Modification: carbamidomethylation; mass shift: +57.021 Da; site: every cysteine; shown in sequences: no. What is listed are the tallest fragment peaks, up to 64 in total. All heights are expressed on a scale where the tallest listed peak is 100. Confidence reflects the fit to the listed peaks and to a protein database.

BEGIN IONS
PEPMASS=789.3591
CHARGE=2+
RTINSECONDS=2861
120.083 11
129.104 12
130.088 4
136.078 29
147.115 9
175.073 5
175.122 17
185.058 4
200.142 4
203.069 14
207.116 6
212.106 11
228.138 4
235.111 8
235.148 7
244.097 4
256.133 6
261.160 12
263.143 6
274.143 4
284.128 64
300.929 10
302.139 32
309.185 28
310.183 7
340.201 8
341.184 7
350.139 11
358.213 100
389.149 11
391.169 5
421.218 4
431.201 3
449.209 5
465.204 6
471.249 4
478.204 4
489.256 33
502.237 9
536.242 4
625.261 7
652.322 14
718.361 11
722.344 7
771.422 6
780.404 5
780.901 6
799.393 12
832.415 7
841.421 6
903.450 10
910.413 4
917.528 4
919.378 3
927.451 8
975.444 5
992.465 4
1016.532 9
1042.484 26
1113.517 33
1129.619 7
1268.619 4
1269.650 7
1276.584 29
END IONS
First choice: DSVYADQFYMPNK
How sure: near certain, 99%
Modified residues: none
Chemical formula: C71H100N16O23S
Monoisotopic mass: 1576.6868 Da
Mass error: +10.7 ppm
Bond coverage: 11 of 12
Stretches of unproven order: D1-S2
Peak identities:
immonium F	120.083
y1-H2O	129.104
y1-NH3	130.088
immonium Y	136.078
y1	147.115
a2	175.073
b2-H2O	185.058
b2	203.069
internal-YA-CO	207.116
internal-PN	212.106
internal-YA	235.111
internal-VY-CO	235.148
internal-DQ	244.097
y2	261.160
internal-VY	263.143
a3	274.143
b3-H2O	284.128
b3	302.139
y3-H2O	340.201
y3-NH3	341.184
internal-YAD	350.139
y3	358.213
internal-DQF	391.169
internal-VYAD	449.209
b4	465.204
y4	489.256
b5	536.242
y5	652.322
y6	799.393
y7	927.451
y8	1042.484
y9	1113.517
y10	1276.584

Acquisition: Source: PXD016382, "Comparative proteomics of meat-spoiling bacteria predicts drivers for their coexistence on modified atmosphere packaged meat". Sample conditions: material: bacterial cells; medium: meat simulation medium; time: exponential growth phase. Cleaved with trypsin. Precursors were fragmented using HCD; instrument: Q Exactive HF-X.